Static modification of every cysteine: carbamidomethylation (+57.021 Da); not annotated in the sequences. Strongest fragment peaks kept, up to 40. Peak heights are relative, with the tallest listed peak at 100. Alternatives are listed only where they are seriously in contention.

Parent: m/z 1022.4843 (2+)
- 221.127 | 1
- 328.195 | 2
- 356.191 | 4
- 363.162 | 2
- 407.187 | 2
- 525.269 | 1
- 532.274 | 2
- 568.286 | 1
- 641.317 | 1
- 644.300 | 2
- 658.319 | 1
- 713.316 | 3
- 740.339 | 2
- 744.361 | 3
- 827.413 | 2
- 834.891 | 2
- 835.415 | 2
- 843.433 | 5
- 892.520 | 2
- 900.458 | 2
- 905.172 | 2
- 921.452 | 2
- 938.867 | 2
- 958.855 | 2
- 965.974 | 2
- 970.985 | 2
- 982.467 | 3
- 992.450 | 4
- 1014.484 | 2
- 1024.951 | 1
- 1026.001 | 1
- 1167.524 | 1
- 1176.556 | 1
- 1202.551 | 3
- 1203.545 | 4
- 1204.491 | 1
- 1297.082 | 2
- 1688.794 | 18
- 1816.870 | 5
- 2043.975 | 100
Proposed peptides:
#1 INGAPYQVGYFTNDSQAAK (70%)
Peak assignments:
- 221.127 | 1 unassigned
- 328.195 | 2 a4
- 356.191 | 4 b4
- 363.162 | 2 unassigned
- 407.187 | 2 unassigned
- 525.269 | 1 unassigned
- 532.274 | 2 unassigned
- 568.286 | 1 unassigned
- 641.317 | 1 unassigned
- 644.300 | 2 unassigned
- 658.319 | 1 unassigned
- 713.316 | 3 unassigned
- 740.339 | 2 unassigned
- 744.361 | 3 b7
- 827.413 | 2 unassigned
- 834.891 | 2 unassigned
- 835.415 | 2 unassigned
- 843.433 | 5 b8
- 892.520 | 2 unassigned
- 900.458 | 2 b9
- 905.172 | 2 unassigned
- 921.452 | 2 unassigned
- 938.867 | 2 unassigned
- 958.855 | 2 unassigned
- 965.974 | 2 unassigned
- 970.985 | 2 unassigned
- 982.467 | 3 unassigned
- 992.450 | 4 unassigned
- 1014.484 | 2 unassigned
- 1024.951 | 1 unassigned
- 1026.001 | 1 unassigned
- 1167.524 | 1 unassigned
- 1176.556 | 1 unassigned
- 1202.551 | 3 unassigned
- 1203.545 | 4 unassigned
- 1204.491 | 1 unassigned
- 1297.082 | 2 unassigned
- 1688.794 | 18 y15
- 1816.870 | 5 y17
- 2043.975 | 100 prec

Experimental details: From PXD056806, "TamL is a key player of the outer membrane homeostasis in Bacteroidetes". Organism of origin: Flavobacterium johnsoniae. Conditions of this sample: medium: CYE medium. Proteins were proteolysed with trypsin. Mass spectrometer used: timsTOF Pro.